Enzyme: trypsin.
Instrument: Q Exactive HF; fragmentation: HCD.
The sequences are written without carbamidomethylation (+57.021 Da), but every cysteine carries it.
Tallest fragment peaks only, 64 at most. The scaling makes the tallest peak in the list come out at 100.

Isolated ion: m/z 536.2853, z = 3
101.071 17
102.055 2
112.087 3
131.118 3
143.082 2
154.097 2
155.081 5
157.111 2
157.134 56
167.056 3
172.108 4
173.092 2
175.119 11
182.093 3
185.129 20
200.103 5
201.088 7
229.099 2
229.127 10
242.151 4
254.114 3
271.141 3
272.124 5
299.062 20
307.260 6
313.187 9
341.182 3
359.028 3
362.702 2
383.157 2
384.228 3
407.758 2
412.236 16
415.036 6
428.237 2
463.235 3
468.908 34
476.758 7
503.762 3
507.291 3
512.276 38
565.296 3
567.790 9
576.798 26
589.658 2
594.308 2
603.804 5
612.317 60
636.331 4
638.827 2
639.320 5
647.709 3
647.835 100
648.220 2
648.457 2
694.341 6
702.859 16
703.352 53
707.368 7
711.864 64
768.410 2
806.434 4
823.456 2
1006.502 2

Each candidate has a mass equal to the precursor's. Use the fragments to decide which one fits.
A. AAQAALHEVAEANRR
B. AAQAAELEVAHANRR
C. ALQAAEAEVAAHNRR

C = ALQAAEAEVAAHNRR.

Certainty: 99%
Peak identities:
  101.071 imm. Q
  102.055 imm. E
  112.087 imm. R-NH3
  143.082 internal-AA
  157.134 a2
  172.108 internal-QA-CO
  173.092 internal-AE-CO
  175.119 y1
  185.129 b2
  200.103 internal-QA
  201.088 internal-AE
  242.151 internal-LQ
  254.114 internal-AAE-H2O
  271.141 internal-QAA
  272.124 internal-AAE
  313.187 b3
  362.702 y6++
  384.228 b4
  412.236 y7++
  428.237 y3-NH3
  476.758 y8++
  503.762 y9-NH3++
  512.276 y9++
  565.296 y4-NH3
  567.790 y10-H2O++
  576.798 y10++
  603.804 y11-NH3++
  612.317 y11++
  636.331 y5-NH3
  639.320 y12-NH3++
  647.835 y12++
  702.859 y13-H2O++
  703.352 y13-NH3++
  707.368 y6-NH3
  711.864 y13++
  768.410 y14++
  806.434 y7-NH3